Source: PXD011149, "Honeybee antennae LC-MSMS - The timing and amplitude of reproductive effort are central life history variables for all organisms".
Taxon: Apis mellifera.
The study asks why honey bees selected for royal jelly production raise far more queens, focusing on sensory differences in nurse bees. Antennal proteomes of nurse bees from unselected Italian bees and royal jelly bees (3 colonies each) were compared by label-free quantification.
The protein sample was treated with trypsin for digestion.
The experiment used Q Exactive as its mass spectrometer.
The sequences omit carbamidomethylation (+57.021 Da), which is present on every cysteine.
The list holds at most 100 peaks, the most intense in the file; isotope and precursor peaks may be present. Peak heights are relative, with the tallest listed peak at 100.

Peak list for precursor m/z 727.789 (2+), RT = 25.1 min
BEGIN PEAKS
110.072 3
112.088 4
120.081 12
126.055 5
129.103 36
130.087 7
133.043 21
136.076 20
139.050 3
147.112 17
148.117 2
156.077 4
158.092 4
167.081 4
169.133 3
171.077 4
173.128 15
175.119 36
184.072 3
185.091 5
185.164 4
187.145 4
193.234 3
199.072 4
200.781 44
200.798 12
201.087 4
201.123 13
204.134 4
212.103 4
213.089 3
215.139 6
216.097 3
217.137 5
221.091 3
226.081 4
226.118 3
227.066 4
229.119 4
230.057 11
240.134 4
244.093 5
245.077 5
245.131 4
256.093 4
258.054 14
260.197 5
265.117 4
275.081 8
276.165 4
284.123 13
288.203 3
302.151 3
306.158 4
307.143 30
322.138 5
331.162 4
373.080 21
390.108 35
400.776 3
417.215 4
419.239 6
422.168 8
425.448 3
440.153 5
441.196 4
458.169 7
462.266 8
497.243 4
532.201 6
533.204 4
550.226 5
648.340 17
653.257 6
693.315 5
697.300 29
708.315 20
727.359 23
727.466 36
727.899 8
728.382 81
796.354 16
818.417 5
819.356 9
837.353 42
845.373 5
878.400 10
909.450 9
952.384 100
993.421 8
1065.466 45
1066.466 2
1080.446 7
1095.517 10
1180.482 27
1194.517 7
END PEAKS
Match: CNDIDECEIMR (99%)
Theoretical neutral mass: 1453.5636 Da | Backbone bonds with an ion: 8 of 10 | From protein: Fibrillin-2 (LOC100577456, A0A7M7MRJ5) | Species: Apis mellifera
Assignments: imm(R-NH3) (112.088), a1 (133.043), y1-NH3 (158.092), y1 (175.119), int DI-CO (201.123), int IM-CO (217.137), int DE-H2O (227.066), int DI (229.119), int DE (245.077), int IM (245.131), b2-NH3 (258.054), b2 (275.081), y2 (306.158), b3-NH3 (373.080), b3 (390.108), y3 (419.239), y5 (708.315), y6-H2O (819.356), y6 (837.353), y7 (952.384), y8 (1065.466), y8 M+1 (1066.466), y9 (1180.482)
Further peaks fit a co-eluting peptide: GSNTGELVFQDCK [z=2] - y1 (147.112), y2 (307.143), y3 (422.168), y4 (550.226), y7 (909.450), y9 (1095.517)